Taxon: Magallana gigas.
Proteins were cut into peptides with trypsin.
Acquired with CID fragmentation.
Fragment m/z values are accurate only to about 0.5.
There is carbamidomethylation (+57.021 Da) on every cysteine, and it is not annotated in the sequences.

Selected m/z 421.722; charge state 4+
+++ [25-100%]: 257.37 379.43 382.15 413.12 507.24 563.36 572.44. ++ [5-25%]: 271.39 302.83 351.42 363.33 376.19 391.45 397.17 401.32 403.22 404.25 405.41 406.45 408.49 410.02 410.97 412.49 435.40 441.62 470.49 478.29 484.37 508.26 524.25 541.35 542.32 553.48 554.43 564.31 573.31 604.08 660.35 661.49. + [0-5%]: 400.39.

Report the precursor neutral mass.
1682.859 Da, where the mass equals 4 times (m/z − 1.00728).

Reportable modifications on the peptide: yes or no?
No modifications to list.

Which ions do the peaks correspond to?
ion	m/z
y3 +STR	363.33
y4 +D	478.29
y7²⁺ +TTT	391.45
y10²⁺ +PQH	572.44
y10³⁺	382.15
b5	541.35
b5²⁺	271.39
b10²⁺	553.48
b11²⁺ +T	604.08
b11³⁺	403.22
b5 iso1	542.32

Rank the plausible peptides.
IKEVAPQHTTTDSTR
Estimated confidence: 98%

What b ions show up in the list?
b5, b10 and b11.

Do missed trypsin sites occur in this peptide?
1; cleavage was missed after K2.

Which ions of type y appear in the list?
y3, y4, y7 and y10.